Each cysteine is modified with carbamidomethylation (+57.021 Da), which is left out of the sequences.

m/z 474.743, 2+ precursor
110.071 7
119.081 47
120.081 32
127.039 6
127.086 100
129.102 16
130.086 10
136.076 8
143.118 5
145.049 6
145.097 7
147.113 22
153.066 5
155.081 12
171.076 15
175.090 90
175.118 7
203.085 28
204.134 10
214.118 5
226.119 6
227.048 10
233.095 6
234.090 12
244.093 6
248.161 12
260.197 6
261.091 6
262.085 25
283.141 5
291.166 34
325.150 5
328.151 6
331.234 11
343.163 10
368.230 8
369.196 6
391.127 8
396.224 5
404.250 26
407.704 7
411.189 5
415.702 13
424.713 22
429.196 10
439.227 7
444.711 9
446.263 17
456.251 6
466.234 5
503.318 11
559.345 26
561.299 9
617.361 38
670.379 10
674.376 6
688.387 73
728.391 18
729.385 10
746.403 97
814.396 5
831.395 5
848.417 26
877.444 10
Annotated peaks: 147.113 y1 +K, 204.134 y2 +G, 291.166 y3 +S, 404.250 y4 +L, 503.318 y5 +V, 617.361 y6 +N, 746.403 y7 +E, 877.444 y8 +M, 439.227 y8^2, 203.085 b2 +AM, 129.102 y1-H2O, 130.086 y1-NH3, 728.391 y7-H2O, 175.090 a2, 466.234 precursor-NH3^2, 325.150 internal-ENV-H2O, 343.163 internal-ENV
Best match: AMENVLSGK
Certainty: 99%
Molecular formula: C39H69N11O14S
Calculated monoisotopic mass: 947.4746 Da
Share of listed intensity explained: 40%
Protein's organism: Rattus norvegicus
Order not fixed by the main ion series: none

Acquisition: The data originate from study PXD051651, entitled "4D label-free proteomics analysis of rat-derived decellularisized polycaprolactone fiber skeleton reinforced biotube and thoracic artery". The sample material stems from Rattus norvegicus. Recorded for this sample: material: decellularized polycaprolactone fiber reinforced biotube. The protein sample was treated with trypsin for digestion. Mass spectrometer: Orbitrap Fusion. Fragmentation method: HCD.